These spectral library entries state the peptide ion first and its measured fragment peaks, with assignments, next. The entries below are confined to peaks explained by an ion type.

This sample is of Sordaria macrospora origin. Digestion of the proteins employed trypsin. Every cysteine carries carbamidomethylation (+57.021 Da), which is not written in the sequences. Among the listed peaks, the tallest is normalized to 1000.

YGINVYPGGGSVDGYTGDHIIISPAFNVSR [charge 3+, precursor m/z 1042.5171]
• [221.092, 81] <b2>
• [228.135, 85] <internal IN>
• [285.156, 141] <internal GIN>
• [334.176, 85] <b3>
• [377.181, 130] <internal NVY>
• [384.225, 145] <internal GINV>
• [403.197, 115] <internal SPAF>
• [431.191, 75] <b4-NH3>
• [448.218, 249] <b4>
• [519.293, 240] <a5>
• [530.262, 215] <b5-NH3>
• [547.287, 387] <b5>
• [693.328, 153] <b6-NH3>
• [710.350, 264] <b6>
• [790.425, 599] <y7>
• [877.453, 994] <y8>
• [990.536, 609] <y9>
• [1103.616, 1000] <y10>
• [1160.093, 72] <y23 2+>
• [1199.608, 86] <y24-H2O 2+>
• [1200.094, 241] <y24-NH3 2+>
• [1208.613, 771] <y24 2+>
• [1216.720, 193] <y11>
• [1281.626, 118] <y25-NH3 2+>
• [1290.141, 158] <y25 2+>
• [1353.759, 453] <y12>
• [1525.804, 118] <y14>
• [1626.843, 208] <y15>
• [1846.939, 557] <y17>
• [1961.959, 177] <y18>
ID confidence: secure, 99%

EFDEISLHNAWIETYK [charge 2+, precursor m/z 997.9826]
• [147.112, 415] <y1>
• [159.092, 267] <imm. W>
• [245.077, 572] <internal DE>
• [249.124, 291] <a2>
• [259.109, 159] <b2-H2O>
• [310.176, 532] <y2>
• [374.135, 557] <b3-H2O>
• [392.146, 307] <b3>
• [411.224, 601] <y3>
• [503.177, 153] <b4-H2O>
• [521.190, 394] <b4>
• [522.257, 161] <y4-H2O>
• [540.268, 587] <y4>
• [653.351, 219] <y5>
• [703.300, 411] <b6-H2O>
• [834.397, 156] <b7>
• [839.438, 141] <y6>
• [910.466, 291] <y7>
• [953.445, 198] <b8-H2O>
• [971.450, 268] <b8>
• [989.478, 784] <precursor-NH3 2+>
• [1024.508, 762] <y8>
• [1139.512, 133] <b10-NH3>
• [1156.529, 287] <b10>
• [1161.571, 860] <y9>
• [1274.647, 495] <y10>
• [1325.585, 181] <b11-NH3>
• [1342.604, 484] <b11>
• [1344.654, 130] <y11-NH3>
• [1361.686, 1000] <y11>
• [1437.689, 131] <b12-H2O>
ID confidence: secure, 99%